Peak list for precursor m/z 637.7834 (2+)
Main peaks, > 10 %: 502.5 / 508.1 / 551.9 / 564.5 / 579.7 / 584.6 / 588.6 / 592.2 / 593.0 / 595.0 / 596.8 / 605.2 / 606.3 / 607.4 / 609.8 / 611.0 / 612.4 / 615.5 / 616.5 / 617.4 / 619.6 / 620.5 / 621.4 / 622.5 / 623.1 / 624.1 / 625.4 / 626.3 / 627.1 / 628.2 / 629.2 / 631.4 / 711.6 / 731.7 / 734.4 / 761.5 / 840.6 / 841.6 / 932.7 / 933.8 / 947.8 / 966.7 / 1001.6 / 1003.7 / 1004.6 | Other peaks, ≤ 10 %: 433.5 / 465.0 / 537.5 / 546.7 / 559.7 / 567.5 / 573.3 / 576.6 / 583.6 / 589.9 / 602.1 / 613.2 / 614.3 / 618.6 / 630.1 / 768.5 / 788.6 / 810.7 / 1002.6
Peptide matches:
1. DGVYEVM(ox)SSSGK: confident
Molecular formula: C52H83N13O22S | Mass error: +2.0 ppm | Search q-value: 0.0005 | Protein match: Prenylcysteine lyase domain-containing protein (SELMODRAFT_170018, D8RBT9) | Taxon: Selaginella moellendorffii | Observed mass: 1273.552 Da | Residues the ladder does not order: D1-V3, S8-K12
Ions assigned:
612.4,y6
711.6,y7
840.6,y8
1003.7,y9
502.5,y9^2+
564.5,b5
810.7,b7
966.7,b9-18
629.2,p-18^2+
613.2,y6 M+1
841.6,y8 M+1
1004.6,y9 M+1

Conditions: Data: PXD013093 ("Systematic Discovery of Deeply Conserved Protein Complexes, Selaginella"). The origin of the sample is Selaginella moellendorffii. The sample: run type: fraction series; material: green tissue; extract: native protein extract, size exclusion chromatography; fraction: SEC fraction 26. The protease used was trypsin. MS used: Orbitrap Fusion Lumos. Fragments were measured at unit resolution, so match them within 0.5 m/z.